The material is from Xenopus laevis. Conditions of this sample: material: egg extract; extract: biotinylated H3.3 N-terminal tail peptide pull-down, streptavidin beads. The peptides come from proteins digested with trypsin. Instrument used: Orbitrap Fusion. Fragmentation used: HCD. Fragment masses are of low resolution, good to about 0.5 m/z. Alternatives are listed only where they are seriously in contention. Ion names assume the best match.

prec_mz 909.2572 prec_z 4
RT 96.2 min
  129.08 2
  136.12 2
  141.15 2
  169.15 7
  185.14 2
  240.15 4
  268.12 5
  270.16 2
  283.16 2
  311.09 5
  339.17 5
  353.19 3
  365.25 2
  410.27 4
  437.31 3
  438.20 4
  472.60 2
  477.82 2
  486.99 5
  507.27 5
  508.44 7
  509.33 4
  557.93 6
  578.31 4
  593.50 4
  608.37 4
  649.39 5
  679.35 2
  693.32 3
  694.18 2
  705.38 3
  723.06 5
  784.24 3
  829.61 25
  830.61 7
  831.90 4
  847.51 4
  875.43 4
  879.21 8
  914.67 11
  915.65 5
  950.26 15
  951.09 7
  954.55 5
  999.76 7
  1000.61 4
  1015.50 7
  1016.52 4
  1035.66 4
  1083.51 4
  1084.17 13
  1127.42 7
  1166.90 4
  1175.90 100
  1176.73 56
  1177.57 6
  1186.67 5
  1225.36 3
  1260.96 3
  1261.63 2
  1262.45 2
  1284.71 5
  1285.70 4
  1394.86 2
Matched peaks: 240.15 = b3 | 311.09 = b4 | 477.82 = y8^2 | 507.27 = b6 | 578.31 = b7 | 649.39 = b8 | 829.61 = y15^2 | 847.51 = b10 | 914.67 = y17^2 | 950.26 = y18^2 | 954.55 = y8 | 999.76 = y19^2 | 1015.50 = b12 | 1016.52 = b12 iso1 | 1083.51 = y21^2 | 1175.90 = y23^2 | 1225.36 = y24^2 | 1284.71 = b15 | 1285.70 = b15 iso1
Interpretation: AAPAPVAAPTPAVAVPSPAVAAVPSGVFTDVPISNIRR
Conf.: 99%
Lower-ranked matches: nothing close
Modifications: none
Calculated monoisotopic mass: 3633.0043 Da
Precursor error: -1.3 ppm
Share of listed intensity explained: 48%
Backbone bonds with an ion: 15 of 37
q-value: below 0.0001
Stretches of unproven order: A1-P3, P5-V6, P9-T10, P11-A12, V13-A14, P16-S17, P18-A19, A22-V23, P24-D30, V31-R38